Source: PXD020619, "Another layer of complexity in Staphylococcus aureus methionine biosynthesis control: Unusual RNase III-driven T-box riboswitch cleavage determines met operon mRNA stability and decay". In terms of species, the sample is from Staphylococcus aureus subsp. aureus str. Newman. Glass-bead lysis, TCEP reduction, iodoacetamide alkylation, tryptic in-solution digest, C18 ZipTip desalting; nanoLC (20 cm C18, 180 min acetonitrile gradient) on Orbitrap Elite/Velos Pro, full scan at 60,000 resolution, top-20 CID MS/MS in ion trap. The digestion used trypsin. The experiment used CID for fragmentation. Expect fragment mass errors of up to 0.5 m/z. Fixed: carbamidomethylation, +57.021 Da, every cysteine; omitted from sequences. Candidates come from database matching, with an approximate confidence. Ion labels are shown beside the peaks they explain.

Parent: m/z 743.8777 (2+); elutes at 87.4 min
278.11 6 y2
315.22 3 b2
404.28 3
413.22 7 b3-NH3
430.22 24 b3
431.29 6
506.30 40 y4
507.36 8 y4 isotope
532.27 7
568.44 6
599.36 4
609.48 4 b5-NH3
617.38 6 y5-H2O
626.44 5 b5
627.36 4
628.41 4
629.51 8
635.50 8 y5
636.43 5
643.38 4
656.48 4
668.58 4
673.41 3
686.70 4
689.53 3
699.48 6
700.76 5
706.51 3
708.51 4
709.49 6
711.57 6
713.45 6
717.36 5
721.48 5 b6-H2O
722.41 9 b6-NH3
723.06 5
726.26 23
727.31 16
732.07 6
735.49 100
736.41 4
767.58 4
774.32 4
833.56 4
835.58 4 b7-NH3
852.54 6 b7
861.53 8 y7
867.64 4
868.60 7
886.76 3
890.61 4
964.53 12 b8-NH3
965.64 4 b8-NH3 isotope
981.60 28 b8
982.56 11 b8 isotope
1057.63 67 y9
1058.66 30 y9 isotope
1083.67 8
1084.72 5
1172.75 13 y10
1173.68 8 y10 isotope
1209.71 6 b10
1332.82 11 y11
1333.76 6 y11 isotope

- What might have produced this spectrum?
  1) [+26.0157]-KCDPVILEPMMK - 85%
2) anything else - 15%